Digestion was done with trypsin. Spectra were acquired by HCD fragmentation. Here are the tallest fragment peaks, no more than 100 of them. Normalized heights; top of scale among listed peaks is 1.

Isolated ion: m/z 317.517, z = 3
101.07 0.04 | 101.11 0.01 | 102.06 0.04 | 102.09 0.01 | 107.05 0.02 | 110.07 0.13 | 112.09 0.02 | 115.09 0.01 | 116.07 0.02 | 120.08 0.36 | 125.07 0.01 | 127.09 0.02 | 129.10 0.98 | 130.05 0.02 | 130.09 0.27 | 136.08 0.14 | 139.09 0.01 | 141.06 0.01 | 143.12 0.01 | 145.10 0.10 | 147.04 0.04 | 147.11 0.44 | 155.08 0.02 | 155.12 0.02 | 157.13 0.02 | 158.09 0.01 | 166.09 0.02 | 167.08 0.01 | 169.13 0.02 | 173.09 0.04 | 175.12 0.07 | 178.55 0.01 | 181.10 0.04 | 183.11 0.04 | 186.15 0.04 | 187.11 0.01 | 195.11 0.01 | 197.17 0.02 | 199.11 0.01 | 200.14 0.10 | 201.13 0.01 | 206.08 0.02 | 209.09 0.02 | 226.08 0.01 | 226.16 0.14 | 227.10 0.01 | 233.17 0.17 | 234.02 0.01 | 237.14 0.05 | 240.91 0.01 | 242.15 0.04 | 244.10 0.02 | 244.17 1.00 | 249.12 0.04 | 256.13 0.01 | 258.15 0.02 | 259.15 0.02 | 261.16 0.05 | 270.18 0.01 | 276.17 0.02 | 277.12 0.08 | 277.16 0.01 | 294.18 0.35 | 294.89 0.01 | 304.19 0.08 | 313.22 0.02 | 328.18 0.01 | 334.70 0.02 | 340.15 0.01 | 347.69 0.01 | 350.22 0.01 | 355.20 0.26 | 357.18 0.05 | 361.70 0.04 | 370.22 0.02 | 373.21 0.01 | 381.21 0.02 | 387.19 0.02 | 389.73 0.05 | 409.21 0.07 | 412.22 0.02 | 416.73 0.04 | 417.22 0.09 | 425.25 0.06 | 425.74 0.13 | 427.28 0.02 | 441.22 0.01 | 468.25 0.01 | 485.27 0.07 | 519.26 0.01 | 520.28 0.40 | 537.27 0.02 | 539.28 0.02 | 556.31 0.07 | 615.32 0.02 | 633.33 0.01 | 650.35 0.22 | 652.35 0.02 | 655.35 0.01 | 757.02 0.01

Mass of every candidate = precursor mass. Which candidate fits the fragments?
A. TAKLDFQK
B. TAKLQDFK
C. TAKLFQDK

Select B (TAKLQDFK). Matched b and y ions stand at 6 for A, 8 for B and 6 for C.

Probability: 99%
Peak assignments: y1-H2O = 129.10 | y1 = 147.11 | imm(F) = 120.08 | y2 = 294.18 | y1-NH3 = 130.09 | y5 = 650.35 | a2 = 145.10 | y3 = 409.21 | internal-KLQD = 485.27 | y7++ = 425.25 | y6++ = 389.73 | internal-LQD = 357.18 | imm(Q) = 101.07 | y7-NH3++ = 416.73 | b2 = 173.09 | b2-H2O = 155.08 | y4 = 537.27 | internal-AKL = 313.22 | y6-NH3++ = 381.21 | y2-H2O = 276.17 | y4-H2O = 519.26 | y5-NH3 = 633.33 | y2-NH3 = 277.16 | imm(K) = 101.11